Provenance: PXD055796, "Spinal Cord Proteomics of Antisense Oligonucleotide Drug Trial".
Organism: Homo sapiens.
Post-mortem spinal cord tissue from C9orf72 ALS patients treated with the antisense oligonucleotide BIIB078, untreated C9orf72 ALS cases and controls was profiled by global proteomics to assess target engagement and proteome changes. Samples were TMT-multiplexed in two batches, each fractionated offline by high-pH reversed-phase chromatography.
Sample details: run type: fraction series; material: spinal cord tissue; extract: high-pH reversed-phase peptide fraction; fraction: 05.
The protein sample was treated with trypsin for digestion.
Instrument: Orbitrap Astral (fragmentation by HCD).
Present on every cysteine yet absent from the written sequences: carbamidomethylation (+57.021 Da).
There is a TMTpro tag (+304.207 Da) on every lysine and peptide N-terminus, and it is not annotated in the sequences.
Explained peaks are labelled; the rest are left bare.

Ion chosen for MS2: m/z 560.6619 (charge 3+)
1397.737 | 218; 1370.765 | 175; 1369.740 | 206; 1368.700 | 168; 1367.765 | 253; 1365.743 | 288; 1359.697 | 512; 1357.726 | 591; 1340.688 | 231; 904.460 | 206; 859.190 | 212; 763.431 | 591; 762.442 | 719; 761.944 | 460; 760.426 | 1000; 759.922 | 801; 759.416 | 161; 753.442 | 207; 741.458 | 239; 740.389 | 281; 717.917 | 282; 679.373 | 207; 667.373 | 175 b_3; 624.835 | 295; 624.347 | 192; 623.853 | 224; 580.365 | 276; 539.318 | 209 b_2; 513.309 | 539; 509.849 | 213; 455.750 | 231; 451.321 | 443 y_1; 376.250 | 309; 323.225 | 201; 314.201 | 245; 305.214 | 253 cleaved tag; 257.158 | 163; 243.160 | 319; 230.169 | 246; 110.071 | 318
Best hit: SFQPRPPDK - high, 90%
Molecular formula: C64[13C]14H124N16[15N]4O20
Theoretical neutral mass: 1678.9652 Da
Neutral mass: 1678.964 Da